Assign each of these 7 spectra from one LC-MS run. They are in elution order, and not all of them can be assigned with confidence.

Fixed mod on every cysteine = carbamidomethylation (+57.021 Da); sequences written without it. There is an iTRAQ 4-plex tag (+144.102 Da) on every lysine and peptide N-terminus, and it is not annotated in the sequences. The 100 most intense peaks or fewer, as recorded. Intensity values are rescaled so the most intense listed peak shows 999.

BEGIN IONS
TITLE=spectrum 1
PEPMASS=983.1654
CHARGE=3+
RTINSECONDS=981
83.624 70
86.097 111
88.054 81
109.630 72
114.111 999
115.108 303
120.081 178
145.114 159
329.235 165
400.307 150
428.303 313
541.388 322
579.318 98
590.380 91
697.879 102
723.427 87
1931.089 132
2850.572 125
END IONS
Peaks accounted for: y4 723.427, b2 329.235, b3 428.303, b4 541.388, a3 400.307, Imm-L/I 86.097, Imm-F 120.081, reporter ion 114.111, reporter ion 115.108
Peptide call: IAVLITDEFEDSEFTSPADEFRK, 0.60
Observed mass: 2946.474 Da

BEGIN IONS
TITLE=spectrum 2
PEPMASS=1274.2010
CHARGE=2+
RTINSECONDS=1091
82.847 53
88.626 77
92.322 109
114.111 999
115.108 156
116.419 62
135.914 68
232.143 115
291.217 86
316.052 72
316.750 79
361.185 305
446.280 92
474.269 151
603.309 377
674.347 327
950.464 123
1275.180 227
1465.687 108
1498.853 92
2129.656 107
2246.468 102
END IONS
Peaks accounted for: y1 291.217, y12 1498.853, b1 232.143, b2 361.185, b3 474.269, b4 603.309, b5 674.347, b7 950.464, a3 446.280, reporter ion 114.111, reporter ion 115.108
Peptide call: SELEAFEVALENVRPTVEVK, 0.90
Formula: C108[13C]6H187N27[15N]2O36
Share of listed intensity explained: 73%
Observed mass: 2546.387 Da
Stretches of unproven order: F6-E7, A9-V19

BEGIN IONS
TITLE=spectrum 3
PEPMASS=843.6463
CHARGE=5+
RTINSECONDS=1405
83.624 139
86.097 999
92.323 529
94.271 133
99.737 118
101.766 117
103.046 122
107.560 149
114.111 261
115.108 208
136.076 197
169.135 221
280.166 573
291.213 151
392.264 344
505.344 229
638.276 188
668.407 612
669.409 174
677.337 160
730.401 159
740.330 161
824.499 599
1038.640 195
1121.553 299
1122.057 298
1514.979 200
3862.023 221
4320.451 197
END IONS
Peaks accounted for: y1 291.213, y2 392.264, y3 505.344, y4 668.407, y6 824.499, y8 1038.640, b10²⁺ 677.337, b18²⁺ 1121.553, internal PPVDND 638.276, Imm-L/I 86.097, Imm-Y 136.076, reporter ion 114.111, reporter ion 115.108, y4 iso1 669.409, b18²⁺ iso1 1122.057
Peptide call: REDYFGITNLVEHPAQLNPPVDNDTPVTLGVYLTK, 0.60
Observed mass: 4213.195 Da

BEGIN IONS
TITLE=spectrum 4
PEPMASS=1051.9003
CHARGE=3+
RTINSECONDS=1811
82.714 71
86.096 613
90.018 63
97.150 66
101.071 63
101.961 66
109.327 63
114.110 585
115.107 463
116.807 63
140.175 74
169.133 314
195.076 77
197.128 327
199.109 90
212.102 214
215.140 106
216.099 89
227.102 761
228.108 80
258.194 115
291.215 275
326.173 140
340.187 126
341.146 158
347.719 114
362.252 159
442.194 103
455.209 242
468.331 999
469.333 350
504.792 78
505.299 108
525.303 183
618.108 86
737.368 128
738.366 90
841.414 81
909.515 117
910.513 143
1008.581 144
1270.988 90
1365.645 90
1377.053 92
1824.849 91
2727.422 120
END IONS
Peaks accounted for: y1 291.215, y2 362.252, b1 258.194, b3 468.331, b7 909.515, b8 1008.581, internal PVE 326.173, internal IPE 340.187, internal NPE 341.146, internal PESQ 442.194, Imm-L/I 86.096, Imm-Q 101.071, reporter ion 114.110, reporter ion 115.107, b3 iso1 469.333
Peptide call: LPIPESQVITINPELPVEEAAEDYAK, 0.90
Formula: C137[13C]6H229N31[15N]2O46
Share of listed intensity explained: 51%
Observed mass: 3152.679 Da
Stretches of unproven order: P2-I3, P4-Q7, I9-Y24

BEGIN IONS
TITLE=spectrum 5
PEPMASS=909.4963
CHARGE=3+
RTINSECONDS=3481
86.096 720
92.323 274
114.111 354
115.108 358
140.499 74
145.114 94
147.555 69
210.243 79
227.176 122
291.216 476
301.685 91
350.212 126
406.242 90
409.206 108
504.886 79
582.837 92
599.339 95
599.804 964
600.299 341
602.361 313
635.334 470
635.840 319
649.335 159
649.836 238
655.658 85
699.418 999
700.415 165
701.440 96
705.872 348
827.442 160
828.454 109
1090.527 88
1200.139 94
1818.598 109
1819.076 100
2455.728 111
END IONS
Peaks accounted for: y1 291.216, y2 406.242, y4 602.361, y4²⁺ 301.685, y5 699.418, y5²⁺ 350.212, b4 599.339, b6 827.442, b10²⁺ 599.804, b11²⁺ 649.335, b12²⁺ 705.872, internal IL 227.176, internal PPVD 409.206, Imm-L/I 86.096, reporter ion 114.111, reporter ion 115.108, b11²⁺ iso1 649.836, y5 iso1 700.415
Peptide call: FHGILDQGEGVLIIFDEPPVDK, 0.90
Formula: C121[13C]6H196N28[15N]2O36
Share of listed intensity explained: 69%
Observed mass: 2725.467 Da
Stretches of unproven order: F1-I4, L5-D6, Q7-G10, I13-E17, P19-V20

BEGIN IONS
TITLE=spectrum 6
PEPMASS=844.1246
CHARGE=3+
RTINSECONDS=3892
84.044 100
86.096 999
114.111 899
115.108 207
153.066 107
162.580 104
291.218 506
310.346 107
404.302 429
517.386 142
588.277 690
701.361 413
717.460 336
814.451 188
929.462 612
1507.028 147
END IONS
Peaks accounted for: y1 291.218, y2 404.302, y3 517.386, y5 717.460, b4 588.277, b5 701.361, b6 814.451, b7 929.462, Imm-E-H2O 84.044, Imm-L/I 86.096, reporter ion 114.111, reporter ion 115.108
Peptide call: ADEQILDIGDASAQELAEILK, 0.90
Formula: C104[13C]6H184N26[15N]2O39
Share of listed intensity explained: 92%
Observed mass: 2529.352 Da
Stretches of unproven order: A1-Q4, I8-L16, A17-E18

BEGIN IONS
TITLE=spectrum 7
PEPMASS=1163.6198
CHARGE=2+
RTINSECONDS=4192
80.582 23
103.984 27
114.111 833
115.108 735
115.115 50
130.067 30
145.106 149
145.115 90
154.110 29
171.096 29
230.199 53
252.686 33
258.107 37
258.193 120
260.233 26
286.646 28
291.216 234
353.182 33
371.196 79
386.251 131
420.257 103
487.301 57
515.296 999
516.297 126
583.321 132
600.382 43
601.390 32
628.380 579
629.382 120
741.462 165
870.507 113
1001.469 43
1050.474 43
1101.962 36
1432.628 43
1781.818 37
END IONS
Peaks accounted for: y1 291.216, y2 420.257, y3 583.321, b1 258.193, b2 386.251, b3 515.296, b4 628.380, b5 741.462, b6 870.507, a1 230.199, a3 487.301, a4 600.382, internal QE 258.107, reporter ion 114.111, reporter ion 115.108, reporter ion 115.115, b3 iso1 516.297, a4 iso1 601.390, b4 iso1 629.382
Peptide call: IQEIIEQLDVTTSEYEK, 0.99
Formula: C97[13C]6H168N22[15N]2O36
Share of listed intensity explained: 86%
Observed mass: 2325.225 Da
Stretches of unproven order: Q7-E14

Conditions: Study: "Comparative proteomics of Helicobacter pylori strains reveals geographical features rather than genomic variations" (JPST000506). Experimental condition: organism: Helicobacter pylori. Proteins were digested with trypsin.